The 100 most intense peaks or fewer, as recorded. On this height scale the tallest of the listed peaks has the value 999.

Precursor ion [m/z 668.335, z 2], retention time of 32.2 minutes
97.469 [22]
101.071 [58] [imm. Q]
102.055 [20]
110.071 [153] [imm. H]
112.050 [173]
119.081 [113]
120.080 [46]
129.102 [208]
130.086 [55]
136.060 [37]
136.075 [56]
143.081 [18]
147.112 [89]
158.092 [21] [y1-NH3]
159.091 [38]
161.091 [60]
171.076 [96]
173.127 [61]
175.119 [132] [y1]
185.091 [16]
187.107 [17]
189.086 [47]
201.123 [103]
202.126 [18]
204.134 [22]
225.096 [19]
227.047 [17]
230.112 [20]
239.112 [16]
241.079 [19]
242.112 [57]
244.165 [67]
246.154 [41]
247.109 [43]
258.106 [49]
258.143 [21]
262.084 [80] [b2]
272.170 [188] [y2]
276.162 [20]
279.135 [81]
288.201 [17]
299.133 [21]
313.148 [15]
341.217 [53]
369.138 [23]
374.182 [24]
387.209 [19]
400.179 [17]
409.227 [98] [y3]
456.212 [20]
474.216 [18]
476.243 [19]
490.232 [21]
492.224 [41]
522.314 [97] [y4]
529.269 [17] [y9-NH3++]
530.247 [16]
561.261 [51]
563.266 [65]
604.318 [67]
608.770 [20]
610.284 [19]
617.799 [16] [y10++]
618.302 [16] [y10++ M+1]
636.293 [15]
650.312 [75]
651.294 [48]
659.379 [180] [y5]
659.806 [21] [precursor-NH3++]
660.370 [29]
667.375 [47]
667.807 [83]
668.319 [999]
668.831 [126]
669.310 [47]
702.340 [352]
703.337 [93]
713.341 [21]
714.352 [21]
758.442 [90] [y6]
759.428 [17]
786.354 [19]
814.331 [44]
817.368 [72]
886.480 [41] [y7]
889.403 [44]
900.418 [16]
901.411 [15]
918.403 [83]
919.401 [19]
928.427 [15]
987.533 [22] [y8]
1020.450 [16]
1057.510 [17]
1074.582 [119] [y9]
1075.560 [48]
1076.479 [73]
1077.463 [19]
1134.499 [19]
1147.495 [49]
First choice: TC(+57.02)STQVHLHPR - 0.99
Elemental formula: C55H90N20O17S
Calculated monoisotopic mass: 1334.6514 Da
Matched intensity: 22%
Bonds covered: 10 of 10
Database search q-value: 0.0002
Protein: Ubiquitin carboxyl-terminal hydrolase CYLD (Cyld, Q80TQ2)
Protein positions: 815-825
Looks chimeric with: TSAGTTDPEEATR/2 at m/z 668.31, with b2 189.09, y4 476.24, y6 702.34, y7 817.37, y10 1076.48

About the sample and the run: The sample originates from Mus musculus. Experimental condition: genotype: wild type. The proteins underwent trypsin digestion. The spectra come from Q Exactive Plus, and fragmentation was by HCD.